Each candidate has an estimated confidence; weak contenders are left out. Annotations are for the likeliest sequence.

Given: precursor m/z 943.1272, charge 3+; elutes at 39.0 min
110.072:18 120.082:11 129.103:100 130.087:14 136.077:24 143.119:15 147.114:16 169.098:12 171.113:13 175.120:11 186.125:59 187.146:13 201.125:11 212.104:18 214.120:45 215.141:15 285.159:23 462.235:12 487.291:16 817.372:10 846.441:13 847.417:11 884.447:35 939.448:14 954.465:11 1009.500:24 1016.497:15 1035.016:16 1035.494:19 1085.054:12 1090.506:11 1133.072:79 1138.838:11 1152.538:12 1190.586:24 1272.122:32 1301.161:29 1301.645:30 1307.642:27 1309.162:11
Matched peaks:
120.082: immonium F
136.077: immonium Y
143.119: internal-VA-CO
171.113: internal-VA
175.120: y1+
186.125: a2+
187.146: internal-TL-CO
214.120: b2+
215.141: internal-TL
285.159: b3+
884.447: y15++
1035.016: y18++
1133.072: y20++
1190.586: y21++
1272.122: y22++
1307.642: y23++
Top hit: NVAYDPVSVDFMSGDERTQVLDTLR (90%)
Mods: none
Monoisotopic mass: 2826.3494 Da
Matched intensity: 49%
Neutral mass: 2826.360 Da

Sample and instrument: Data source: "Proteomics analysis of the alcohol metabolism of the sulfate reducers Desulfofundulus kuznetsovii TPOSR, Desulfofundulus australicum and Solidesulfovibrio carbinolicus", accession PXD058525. The proteins had been digested by trypsin. The fragmentation method was HCD, and the measurements were made on Orbitrap Exploris 480.